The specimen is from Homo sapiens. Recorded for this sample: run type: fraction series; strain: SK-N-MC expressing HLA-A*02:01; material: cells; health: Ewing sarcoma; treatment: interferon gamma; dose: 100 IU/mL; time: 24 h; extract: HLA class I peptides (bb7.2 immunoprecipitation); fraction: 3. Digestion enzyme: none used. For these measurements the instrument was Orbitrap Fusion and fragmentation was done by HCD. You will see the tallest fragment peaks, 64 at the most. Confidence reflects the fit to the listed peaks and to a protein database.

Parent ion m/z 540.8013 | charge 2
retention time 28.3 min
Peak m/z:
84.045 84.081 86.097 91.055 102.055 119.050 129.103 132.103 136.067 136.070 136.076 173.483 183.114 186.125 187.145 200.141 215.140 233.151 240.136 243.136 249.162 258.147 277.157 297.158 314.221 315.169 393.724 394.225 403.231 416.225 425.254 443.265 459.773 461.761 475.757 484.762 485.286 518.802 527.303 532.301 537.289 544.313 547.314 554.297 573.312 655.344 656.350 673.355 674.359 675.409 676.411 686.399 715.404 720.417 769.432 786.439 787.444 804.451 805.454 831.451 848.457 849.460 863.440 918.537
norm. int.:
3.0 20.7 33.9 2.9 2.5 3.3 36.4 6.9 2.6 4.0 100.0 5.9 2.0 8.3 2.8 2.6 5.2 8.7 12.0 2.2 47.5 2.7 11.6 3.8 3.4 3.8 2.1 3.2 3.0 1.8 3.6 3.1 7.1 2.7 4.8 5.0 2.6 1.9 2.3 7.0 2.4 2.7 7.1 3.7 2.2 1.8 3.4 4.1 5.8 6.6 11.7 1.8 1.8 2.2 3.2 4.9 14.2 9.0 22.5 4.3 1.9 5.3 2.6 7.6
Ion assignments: y1 (132.103); y2 (233.151); y5 (547.314); y6 (675.409); y7 (804.451); b2 (277.157); b7 (848.457); y2-H2O (215.140); y7-H2O (786.439); y7-H2O^2+ (393.724); b5-H2O (573.312); a2 (249.162); int. KG (186.125); int. EK-H2O (240.136); int. LE (243.136); int. EK (258.147); int. EKG-H2O (297.158); int. KGK (314.221); int. EKG (315.169); int. EKGK (443.265); imm. E-H2O (84.045); imm. K-NH3 (84.081); imm. L/I (86.097); imm. E (102.055); imm. Y (136.076)
Interpretation: YLEKGKETL
Match confidence: 0.99
PTMs: none; Molecular formula: C49H81N11O16; Mass error: +1.6 ppm; Explained intensity: 60%; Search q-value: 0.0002; Order taken from the database: Y1-L2, G5-E7